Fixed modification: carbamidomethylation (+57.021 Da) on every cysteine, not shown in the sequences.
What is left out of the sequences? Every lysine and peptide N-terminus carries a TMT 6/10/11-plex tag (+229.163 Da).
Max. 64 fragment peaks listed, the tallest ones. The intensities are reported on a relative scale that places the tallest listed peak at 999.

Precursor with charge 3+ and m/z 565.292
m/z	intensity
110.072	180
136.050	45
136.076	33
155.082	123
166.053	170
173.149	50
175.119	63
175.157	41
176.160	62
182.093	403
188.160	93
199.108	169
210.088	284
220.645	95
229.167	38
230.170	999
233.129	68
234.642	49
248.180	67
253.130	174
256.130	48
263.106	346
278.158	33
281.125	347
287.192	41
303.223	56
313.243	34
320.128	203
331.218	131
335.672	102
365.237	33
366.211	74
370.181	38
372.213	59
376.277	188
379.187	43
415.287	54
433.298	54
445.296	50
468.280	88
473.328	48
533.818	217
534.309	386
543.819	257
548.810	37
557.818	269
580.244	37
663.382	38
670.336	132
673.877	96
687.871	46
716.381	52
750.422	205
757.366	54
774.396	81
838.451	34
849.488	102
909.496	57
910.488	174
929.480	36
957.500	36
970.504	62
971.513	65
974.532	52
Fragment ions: 230.170 is tag ion | 263.106 is y2 | 557.818 is b6²⁺ | 320.128 is y3 | 110.072 is Imm-H | 166.053 is y1 | 199.108 is y2-CH4SO | 670.336 is b4 | 331.218 is b1 | 335.672 is b4²⁺ | 468.280 is b2 | 303.223 is a1 | 757.366 is b5 | 716.381 is b9²⁺ | 234.642 is b2²⁺ | 256.130 is y3-CH4SO | 687.871 is b8²⁺ | 379.187 is b5²⁺ | 370.181 is b5-H2O²⁺ | 548.810 is b6-H2O²⁺ | 580.244 is y5 | 136.076 is Imm-Y | 278.158 is b3²⁺
Best candidate: THSDSKPYGPM(+15.99) [95%]
Bond coverage: 9 of 10
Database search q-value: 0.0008
Protein: Neutral alpha-glucosidase AB (GANAB, Q14697)
Residues: 232-242
Taxon: Homo sapiens
Observed mass: 1692.854 Da
Order not fixed by the main ion series: P7-Y8

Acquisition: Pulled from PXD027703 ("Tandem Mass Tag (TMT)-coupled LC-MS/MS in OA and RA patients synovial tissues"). The sample was obtained from Homo sapiens. Synovial tissue lysed in SDT buffer (SDS, Tris, DTT), trypsin digestion, TMT labelling, high pH reversed-phase fractionation into fractions, LC-MS/MS on Q Exactive. Recorded for this sample: run type: fraction series; material: synovial tissue; mixed groups: rheumatoid arthritis pools and osteoarthritis pools; extract: high pH reversed-phase peptide fraction. Proteolysis: trypsin. Run on Q Exactive, fragmented with HCD.